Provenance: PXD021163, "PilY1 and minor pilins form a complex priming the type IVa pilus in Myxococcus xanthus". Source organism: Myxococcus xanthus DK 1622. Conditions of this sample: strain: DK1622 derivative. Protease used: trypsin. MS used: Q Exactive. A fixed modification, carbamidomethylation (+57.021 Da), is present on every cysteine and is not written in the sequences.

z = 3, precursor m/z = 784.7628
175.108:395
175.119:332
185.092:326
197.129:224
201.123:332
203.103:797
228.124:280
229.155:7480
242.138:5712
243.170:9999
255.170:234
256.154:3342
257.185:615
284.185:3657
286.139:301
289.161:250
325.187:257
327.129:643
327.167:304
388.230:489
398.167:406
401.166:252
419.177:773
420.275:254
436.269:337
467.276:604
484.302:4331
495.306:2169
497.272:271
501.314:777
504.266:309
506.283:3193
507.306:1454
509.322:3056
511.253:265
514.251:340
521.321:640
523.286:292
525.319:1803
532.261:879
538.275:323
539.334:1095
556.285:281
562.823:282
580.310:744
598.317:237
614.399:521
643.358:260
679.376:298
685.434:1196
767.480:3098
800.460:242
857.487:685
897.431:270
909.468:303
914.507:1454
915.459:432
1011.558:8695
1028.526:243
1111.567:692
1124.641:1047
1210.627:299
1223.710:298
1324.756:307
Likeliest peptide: TTTDIGPTQLTVLPGGDAIIVNR, probability 0.99
Modifications: none
Monoisotopic mass: 2351.2696 Da
Error: -1.3 ppm
Explained intensity: 34%
Bonds covered: 16 of 22
Organism: Myxococcus xanthus
Measured neutral mass: 2351.267 Da
Fragment assignments: a2 (175.11), y1 (175.12), b2-18 (185.09), b2 (203.10), b3-18 (286.14), y2 (289.16), LPGG internal (325.19), PGGD internal (327.13), PTQ internal (327.17), y3 (388.23), PGGDA internal (398.17), b4-18 (401.17), b4 (419.18), y4 (501.31), a5 (504.27), y10^2+ (506.28), PGGDAI internal (511.25), b5-18 (514.25), b5 (532.26), y11^2+ (562.82), y5 (614.40), y6 (685.43), y7 (800.46), y8 (857.49), b9-18 (897.43), y9 (914.51), y10 (1011.56), b10 (1028.53), b11-18 (1111.57), y11 (1124.64), b12-18 (1210.63), y12 (1223.71), y13 (1324.76)